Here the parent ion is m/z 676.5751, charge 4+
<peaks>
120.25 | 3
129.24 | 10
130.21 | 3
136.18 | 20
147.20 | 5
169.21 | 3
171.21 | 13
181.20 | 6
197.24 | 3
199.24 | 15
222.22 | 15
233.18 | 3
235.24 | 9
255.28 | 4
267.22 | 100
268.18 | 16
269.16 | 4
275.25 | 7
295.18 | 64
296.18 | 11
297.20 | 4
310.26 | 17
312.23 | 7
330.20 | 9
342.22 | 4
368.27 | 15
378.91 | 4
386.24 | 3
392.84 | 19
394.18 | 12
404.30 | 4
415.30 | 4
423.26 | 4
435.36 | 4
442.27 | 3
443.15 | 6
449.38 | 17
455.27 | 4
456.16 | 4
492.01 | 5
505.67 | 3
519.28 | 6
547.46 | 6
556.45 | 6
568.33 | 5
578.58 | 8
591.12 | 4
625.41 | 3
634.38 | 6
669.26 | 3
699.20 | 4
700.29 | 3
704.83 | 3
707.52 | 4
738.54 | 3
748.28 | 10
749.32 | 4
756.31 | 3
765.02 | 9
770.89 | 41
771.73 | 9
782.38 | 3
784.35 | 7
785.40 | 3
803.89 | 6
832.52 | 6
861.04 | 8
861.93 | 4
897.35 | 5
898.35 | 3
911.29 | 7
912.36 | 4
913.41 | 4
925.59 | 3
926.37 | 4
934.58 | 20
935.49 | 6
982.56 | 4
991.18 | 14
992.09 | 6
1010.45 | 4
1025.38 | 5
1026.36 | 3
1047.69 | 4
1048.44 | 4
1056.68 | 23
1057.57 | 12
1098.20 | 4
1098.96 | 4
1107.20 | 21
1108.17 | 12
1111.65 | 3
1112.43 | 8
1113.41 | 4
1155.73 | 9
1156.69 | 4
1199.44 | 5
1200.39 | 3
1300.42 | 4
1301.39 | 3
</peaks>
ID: MYVPTMIFGHLLTSSNYNDDEKK [99%]
Modifications: none | Chemical formula: C120H183N29O38S2 | Theoretical neutral mass: 2702.2720 Da | Mass error: -0.3 ppm | Cleavages seen: 20 of 22 | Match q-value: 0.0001 | Source protein: DNA topoisomerase 2 (Top2, P15348) | Position in protein: 116-138 | Taxon: Drosophila melanogaster | Neutral mass: 2702.271 Da | Order not shown by the fragments: M1-Y2, H10-L11
Matched peaks: a2 267.22, b2 295.18, y20+++ 770.89, y18++ 1056.68, y19++ 1107.20, y16++ 934.58, immonium Y 136.18, y17++ 991.18, b3 394.18, y6 748.28, y1-H2O or y2-H2O++ 129.24, y20++ 1155.73, y9 1112.43, y15++ 861.04, y2 275.25, y7 911.29, y14++ 832.52, y4 519.28, y5 634.38, y1 147.20, y8 1025.38, y10 1199.44, y3 404.30, y11 1300.42, y6 M+1 749.32, y7 M+1 912.36, y9 M+1 1113.41, y12++ 707.52, y10 M+1 1200.39, y8 M+1 1026.36, y3-H2O 386.24, y11 M+1 1301.39

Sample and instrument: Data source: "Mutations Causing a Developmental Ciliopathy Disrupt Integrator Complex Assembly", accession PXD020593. The study's record names Drosophila melanogaster and Homo sapiens. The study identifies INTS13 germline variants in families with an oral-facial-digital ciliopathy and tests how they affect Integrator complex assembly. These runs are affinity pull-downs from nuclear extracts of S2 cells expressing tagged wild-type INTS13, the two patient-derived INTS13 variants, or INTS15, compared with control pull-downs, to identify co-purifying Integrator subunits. Conditions of this sample: strain: S2. The peptides come from proteins digested with trypsin. The mass spectrometer was Orbitrap Fusion. Fragments were measured at unit resolution, so match them within 0.5 m/z.